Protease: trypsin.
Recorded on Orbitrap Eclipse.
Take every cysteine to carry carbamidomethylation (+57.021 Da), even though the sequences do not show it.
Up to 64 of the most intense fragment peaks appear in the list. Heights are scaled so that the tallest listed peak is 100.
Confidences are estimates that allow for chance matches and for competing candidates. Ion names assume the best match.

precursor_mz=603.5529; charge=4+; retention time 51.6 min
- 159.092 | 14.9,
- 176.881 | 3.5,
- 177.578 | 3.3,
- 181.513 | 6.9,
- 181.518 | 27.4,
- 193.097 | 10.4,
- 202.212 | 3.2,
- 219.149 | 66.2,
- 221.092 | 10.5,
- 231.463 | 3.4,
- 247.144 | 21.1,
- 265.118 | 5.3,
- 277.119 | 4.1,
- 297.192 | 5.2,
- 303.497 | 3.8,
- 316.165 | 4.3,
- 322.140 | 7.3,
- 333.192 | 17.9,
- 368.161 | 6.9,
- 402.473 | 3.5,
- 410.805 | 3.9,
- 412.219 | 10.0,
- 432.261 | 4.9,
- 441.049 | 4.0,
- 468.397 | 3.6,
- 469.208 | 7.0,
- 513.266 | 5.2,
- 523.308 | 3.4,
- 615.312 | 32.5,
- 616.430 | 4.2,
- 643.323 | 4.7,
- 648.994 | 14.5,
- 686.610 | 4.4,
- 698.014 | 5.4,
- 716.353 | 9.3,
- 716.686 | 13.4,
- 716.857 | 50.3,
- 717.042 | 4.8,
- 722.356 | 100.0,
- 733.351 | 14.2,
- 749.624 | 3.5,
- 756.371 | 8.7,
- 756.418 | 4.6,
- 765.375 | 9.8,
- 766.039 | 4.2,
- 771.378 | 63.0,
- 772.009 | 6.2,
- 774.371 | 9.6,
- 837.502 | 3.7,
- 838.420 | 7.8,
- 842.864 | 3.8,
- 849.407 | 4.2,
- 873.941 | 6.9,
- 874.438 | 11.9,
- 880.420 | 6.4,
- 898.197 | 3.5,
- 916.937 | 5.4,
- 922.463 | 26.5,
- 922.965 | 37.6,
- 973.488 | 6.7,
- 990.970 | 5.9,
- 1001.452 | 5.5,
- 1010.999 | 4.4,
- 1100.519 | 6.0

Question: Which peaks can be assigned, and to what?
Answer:
159.092 immonium W
193.097 GY-CO internal
219.149 a2
221.092 GY internal
247.144 b2
265.118 YT internal
297.192 PAK internal
316.165 y2-NH3
322.140 GYT internal
333.192 y2
368.161 FGY internal
412.219 PAKD internal
432.261 y3
469.208 FGYT internal
615.312 y16+++
648.994 y17+++
716.857 y12++
722.356 y19+++
771.378 y20+++
774.371 y13++
838.420 y14++
873.941 y15++
874.438 y15++ isotope

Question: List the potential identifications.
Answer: VFGYTPAKDPEGAREVMMVWK
Chance of being right: 98%

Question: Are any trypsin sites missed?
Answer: 2, on the C-terminal side of K8 and R14.